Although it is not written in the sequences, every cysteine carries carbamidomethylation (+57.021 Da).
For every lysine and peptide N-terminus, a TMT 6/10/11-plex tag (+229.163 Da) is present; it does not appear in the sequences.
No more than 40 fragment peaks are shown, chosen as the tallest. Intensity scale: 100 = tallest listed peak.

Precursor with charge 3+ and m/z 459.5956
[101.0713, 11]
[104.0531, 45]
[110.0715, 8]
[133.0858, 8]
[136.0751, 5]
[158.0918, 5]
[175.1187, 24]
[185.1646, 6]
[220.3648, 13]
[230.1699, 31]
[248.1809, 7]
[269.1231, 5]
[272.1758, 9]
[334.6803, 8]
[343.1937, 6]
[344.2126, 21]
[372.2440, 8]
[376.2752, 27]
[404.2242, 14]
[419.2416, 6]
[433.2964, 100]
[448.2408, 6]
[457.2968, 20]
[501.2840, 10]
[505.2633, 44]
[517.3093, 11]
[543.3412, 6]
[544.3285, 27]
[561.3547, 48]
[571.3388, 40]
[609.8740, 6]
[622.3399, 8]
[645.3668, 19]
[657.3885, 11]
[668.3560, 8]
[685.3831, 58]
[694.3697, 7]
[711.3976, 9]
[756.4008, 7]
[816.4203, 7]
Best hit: NLNNMQGK (confidence 99%)
Mods: only the fixed ones
Formula: C52[13C]8H103N15[15N]2O17S
Calculated mass: 1375.7648 Da
Precursor mass error: +0.1 ppm
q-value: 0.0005
From protein: Uncharacterized protein (DQK91_02230, A0A6P1ZN31)
Protein positions: 98-105
Protein's organism: Oceanidesulfovibrio marinus
Measured neutral mass: 1375.765 Da
Peak assignments: 376.2752 y_1 | 433.2964 y_2 | 561.3547 y_3 | 344.2126 b_1 | 457.2968 b_2 | 571.3388 b_3 | 685.3831 b_4 | 816.4203 b_5 | 544.3285 y_3-NH3 | 668.3560 b_4-NH3 | 543.3412 a_3 | 657.3885 a_4 | 101.0713 Q immonium | 104.0531 M immonium | 230.1699 intact tag
Apparently also in the isolation window: SMGPEGAIQTR (3+), giving 175.1187 y_1 | 404.2242 y_3 | 448.2408 b_2 | 505.2633 b_3 | 517.3093 y_4 | 645.3668 y_6

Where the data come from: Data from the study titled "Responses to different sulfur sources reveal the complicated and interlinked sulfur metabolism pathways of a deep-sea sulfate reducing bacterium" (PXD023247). Sample source (organism): Oceanidesulfovibrio marinus. Experimental condition: run type: fraction series; strain: CS1; material: cells. The proteins had been digested by trypsin. MS instrument: Q Exactive Plus | fragmentation: HCD.